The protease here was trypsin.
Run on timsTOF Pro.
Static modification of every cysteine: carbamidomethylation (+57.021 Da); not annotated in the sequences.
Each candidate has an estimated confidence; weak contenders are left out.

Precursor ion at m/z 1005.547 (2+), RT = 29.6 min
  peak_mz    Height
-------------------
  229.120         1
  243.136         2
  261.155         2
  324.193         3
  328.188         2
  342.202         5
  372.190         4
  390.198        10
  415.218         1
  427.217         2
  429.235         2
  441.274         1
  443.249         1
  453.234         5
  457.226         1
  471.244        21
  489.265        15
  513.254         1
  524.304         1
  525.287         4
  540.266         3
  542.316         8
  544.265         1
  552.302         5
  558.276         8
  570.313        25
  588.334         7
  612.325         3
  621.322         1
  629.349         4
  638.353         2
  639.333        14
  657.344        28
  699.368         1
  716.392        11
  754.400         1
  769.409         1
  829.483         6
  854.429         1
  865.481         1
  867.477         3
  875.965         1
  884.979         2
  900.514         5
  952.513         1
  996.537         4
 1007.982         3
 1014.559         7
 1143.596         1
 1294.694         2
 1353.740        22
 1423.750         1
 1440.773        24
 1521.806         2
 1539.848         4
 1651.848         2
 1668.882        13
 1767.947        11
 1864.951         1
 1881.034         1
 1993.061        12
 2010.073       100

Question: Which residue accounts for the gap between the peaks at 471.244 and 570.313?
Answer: The spacing of 99.069 matches valine (V), whose residue mass is 99.068.

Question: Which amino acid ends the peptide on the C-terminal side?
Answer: K, lysine.

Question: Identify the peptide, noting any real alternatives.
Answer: ELVEVSPLENAIQVVENK
Match confidence: very high

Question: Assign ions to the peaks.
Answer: 229.120 = int VE, 243.136 = b2, 261.155 = y2, 324.193 = b3-H2O, 328.188 = int VEV, 342.202 = b3, 372.190 = y3-H2O, 390.198 = y3, 415.218 = int VEVS, 427.217 = int SPLE, 441.274 = int LVEV, 443.249 = a4, 453.234 = b4-H2O, 471.244 = b4, 489.265 = y4, 542.316 = a5, 552.302 = b5-H2O, 570.313 = b5, 588.334 = y5, 629.349 = a6, 638.353 = int PLENAI, 639.333 = b6-H2O, 657.344 = b6, 699.368 = y6-NH3, 716.392 = y6, 754.400 = b7, 829.483 = y7, 867.477 = b8, 875.965 = y16-NH3++, 900.514 = y8, 996.537 = b9, 1014.559 = y9, 1143.596 = y10, 1294.694 = b12, 1353.740 = y12, 1423.750 = y13-NH3, 1440.773 = y13, 1521.806 = b14, 1539.848 = y14, 1651.848 = y15-NH3, 1668.882 = y15, 1767.947 = y16, 1881.034 = y17, 2010.073 = p

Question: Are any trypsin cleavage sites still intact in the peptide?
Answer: Count: 0.

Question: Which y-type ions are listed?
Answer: y2, y3, y4, y5, y6, y7, y8, y9, y10, y12, y13, y14, y15, y16 and y17.